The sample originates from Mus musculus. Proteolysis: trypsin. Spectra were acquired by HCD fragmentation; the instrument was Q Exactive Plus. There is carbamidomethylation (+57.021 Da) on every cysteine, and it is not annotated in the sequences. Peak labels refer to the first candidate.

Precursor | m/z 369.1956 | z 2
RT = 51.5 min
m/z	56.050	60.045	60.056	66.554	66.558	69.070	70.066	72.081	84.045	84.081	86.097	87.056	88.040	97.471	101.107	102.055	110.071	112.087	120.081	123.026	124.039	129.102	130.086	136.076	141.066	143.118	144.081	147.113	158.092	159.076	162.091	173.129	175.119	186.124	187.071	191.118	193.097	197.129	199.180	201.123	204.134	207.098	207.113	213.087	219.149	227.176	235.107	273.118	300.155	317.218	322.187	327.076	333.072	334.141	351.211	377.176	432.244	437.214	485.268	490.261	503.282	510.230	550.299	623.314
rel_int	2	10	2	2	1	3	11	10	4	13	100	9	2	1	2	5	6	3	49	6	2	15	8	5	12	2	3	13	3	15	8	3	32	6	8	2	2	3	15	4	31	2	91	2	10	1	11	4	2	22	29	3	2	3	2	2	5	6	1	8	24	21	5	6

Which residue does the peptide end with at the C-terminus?
Lysine (K)

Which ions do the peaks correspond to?
60.045 = a1, 84.081 = imm. K-NH3, 86.097 = imm. L/I, 88.040 = imm. D, 101.107 = imm. K, 120.081 = imm. F, 129.102 = y1-H2O, 130.086 = y1-NH3, 147.113 = y1, 159.076 = int(AD-CO), 186.124 = y2-H2O, 187.071 = int(AD), 204.134 = y2, 207.113 = a2, 235.107 = b2, 300.155 = int(ADI), 317.218 = y3, 334.141 = int(FAD), 432.244 = y4, 485.268 = y5-H2O, 503.282 = y5

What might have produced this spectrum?
- SFADIGK, 0.95

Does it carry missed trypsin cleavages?
None were missed.

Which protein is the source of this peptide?
Sodium-driven chloride bicarbonate exchanger (Slc4a10, Q5DTL9), residues 238 to 244; it is shared, with other genes numbering 1.